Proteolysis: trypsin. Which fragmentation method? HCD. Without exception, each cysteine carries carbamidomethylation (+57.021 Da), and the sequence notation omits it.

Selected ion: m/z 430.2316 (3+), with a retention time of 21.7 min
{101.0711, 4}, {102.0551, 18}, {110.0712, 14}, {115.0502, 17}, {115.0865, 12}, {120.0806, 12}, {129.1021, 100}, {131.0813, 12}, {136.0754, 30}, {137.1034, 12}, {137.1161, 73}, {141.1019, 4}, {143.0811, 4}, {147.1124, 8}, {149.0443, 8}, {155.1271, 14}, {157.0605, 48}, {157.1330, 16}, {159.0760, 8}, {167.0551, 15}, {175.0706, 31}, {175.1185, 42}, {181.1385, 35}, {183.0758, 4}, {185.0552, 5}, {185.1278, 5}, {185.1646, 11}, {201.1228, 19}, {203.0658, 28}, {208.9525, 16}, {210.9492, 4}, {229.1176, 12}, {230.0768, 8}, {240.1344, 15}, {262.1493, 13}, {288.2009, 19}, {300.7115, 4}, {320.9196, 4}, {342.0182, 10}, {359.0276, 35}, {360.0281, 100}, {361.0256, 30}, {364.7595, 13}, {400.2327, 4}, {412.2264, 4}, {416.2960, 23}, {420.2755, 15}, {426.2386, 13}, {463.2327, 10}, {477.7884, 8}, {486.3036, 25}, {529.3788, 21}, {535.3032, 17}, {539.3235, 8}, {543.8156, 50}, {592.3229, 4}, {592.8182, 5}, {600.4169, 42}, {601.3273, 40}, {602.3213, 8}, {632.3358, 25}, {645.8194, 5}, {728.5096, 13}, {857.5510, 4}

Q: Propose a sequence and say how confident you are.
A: SDDNEKALKIR (0.99)

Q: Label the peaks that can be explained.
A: y1 175.1185, y2 288.2009, y3 416.2960, y4 529.3788, y5 600.4169, y5²⁺ 300.7115, y6 728.5096, y6²⁺ 364.7595, y7 857.5510, y8²⁺ 486.3036, y9²⁺ 543.8156, y10²⁺ 601.3273, b2 203.0658, y7-H2O²⁺ 420.2755, y8-NH3²⁺ 477.7884, y9-NH3²⁺ 535.3032, y10-H2O²⁺ 592.3229, y10-NH3²⁺ 592.8182, b2-H2O 185.0552, a2 175.0706, immonium E 102.0551

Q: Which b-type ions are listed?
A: b2.

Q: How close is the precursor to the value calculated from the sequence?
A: A theoretical m/z of 430.2334 puts the error at -4.1 ppm.